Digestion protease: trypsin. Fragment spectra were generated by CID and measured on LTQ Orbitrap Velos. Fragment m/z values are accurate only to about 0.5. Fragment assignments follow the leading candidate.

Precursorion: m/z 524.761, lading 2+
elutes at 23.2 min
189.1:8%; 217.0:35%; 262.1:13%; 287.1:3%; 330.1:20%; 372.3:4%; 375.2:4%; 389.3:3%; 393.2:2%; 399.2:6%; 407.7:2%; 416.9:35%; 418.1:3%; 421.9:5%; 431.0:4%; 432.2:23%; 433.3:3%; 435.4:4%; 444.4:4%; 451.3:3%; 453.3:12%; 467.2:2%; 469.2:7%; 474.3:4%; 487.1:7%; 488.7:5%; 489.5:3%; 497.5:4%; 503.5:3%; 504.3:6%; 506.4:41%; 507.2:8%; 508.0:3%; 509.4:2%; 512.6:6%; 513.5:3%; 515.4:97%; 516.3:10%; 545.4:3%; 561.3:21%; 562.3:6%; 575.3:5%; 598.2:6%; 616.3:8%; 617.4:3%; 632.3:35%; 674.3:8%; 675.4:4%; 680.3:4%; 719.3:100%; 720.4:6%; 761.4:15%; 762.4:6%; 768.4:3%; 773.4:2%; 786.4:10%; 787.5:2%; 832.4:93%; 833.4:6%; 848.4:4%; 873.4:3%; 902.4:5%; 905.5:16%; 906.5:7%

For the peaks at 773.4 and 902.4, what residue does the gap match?
gap=129.0; residue=glutamate (E); residue mass=129.0

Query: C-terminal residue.
It is lysine (K).

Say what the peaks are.
189.1  a2+
217.0  b2+
330.1  b3+
399.2  b4-H2O+
416.9  y8++
474.3  b5+
504.3  y4+
515.4  p-H2O++
545.4  b6+
575.3  y5+
632.3  y6+
719.3  y7+
720.4  y7+ M+1
773.4  b8+
832.4  y8+
833.4  y8+ M+1
902.4  b9+

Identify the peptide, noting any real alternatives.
{"SEISGADIEK": "99%"}

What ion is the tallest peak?
m/z 719.3 is assigned as y7+, that is, the last 7 residues (SGADIEK), charge 1+.

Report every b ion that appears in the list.
b2, b3, b5, b6, b8 and b9.